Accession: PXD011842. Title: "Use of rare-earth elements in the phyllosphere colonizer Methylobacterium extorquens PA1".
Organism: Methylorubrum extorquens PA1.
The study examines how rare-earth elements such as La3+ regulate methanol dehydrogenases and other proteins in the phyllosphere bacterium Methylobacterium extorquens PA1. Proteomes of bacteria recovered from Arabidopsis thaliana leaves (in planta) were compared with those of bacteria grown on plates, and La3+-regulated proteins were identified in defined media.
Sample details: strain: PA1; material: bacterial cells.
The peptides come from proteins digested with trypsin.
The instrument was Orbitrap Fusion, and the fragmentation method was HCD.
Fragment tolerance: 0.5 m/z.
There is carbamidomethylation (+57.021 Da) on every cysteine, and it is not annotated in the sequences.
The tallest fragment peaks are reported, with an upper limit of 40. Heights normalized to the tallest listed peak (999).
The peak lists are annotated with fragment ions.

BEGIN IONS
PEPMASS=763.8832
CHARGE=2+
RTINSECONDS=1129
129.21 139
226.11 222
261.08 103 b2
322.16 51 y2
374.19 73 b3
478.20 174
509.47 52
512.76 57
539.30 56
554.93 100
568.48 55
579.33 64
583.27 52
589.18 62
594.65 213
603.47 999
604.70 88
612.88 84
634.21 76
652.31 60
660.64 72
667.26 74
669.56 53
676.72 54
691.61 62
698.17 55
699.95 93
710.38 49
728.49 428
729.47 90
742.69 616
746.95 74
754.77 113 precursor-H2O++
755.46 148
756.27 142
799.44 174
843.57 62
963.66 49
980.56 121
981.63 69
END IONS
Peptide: YPLVMMMEPLFR, probability 90%
Formula: C71H111N15O16S3
Calculated monoisotopic mass: 1525.7495 Da
Bonds covered: 3 of 11
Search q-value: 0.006
Order not shown by the fragments: Y1-P2, V4-L10, F11-R12